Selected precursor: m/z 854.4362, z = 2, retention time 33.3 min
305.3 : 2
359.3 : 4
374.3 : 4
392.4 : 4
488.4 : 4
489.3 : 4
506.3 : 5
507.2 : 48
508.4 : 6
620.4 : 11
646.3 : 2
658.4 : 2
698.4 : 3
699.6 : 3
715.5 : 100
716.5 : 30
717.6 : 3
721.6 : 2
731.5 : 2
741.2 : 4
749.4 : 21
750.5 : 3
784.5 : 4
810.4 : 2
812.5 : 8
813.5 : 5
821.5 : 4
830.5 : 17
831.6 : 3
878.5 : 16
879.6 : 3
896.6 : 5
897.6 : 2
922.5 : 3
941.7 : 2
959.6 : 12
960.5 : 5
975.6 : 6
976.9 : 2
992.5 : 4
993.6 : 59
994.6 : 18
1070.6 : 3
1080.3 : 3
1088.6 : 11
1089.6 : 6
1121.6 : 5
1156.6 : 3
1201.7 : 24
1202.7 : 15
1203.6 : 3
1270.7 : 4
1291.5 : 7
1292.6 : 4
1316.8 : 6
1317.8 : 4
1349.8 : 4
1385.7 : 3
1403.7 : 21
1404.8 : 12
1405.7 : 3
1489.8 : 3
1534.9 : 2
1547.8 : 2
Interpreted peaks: 359.3 (y(3)), 392.4 (b(1)), 488.4 (y(4)), 489.3 (b(2)-H2O), 507.2 (b(2)), 508.4 (b(2) iso1), 620.4 (b(3)), 658.4 (y(6)), 698.4 (y(7)-NH3), 715.5 (y(7)), 716.5 (y(7) iso1), 721.6 (a(4)), 731.5 (b(4)-H2O), 749.4 (b(4)), 750.5 (b(4) iso1), 812.5 (y(8)-H2O), 830.5 (y(8)), 831.6 (y(8) iso1), 878.5 (b(5)), 879.6 (b(5) iso1), 959.6 (y(9)), 960.5 (y(9) iso1), 975.6 (b(6)-H2O), 993.6 (b(6)), 994.6 (b(6) iso1), 1070.6 (y(10)-H2O), 1088.6 (y(10)), 1089.6 (y(10) iso1), 1121.6 (b(8)), 1201.7 (y(11)), 1316.8 (y(12)), 1317.8 (y(12) iso1), 1349.8 (b(10))
Best candidate: [+304.2054]-SDIEEN[+0.9840]GAVEIAR [98%]
Theoretical neutral mass: 1706.8630 Da
Mass error: -3.0 ppm
Intensity explained: 77%
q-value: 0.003
Observed mass: 1706.858 Da

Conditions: The sample is from Rattus rattus. Rat INS-1E insulinoma cells were treated with palmitate or thapsigargin over a time course (0, 4, 16, 24 h) in biological duplicate, each set labelled with iTRAQ 8-plex. The study maps the beta-cell proteome response to lipotoxicity and ER stress. Recorded for this sample: material: INS-1E insulinoma cells; strain: INS-1E. Cleaved with trypsin. Fragment spectra were generated by CID and measured on LTQ Orbitrap Velos. Fragments were measured at unit resolution, so match them within 0.5 m/z.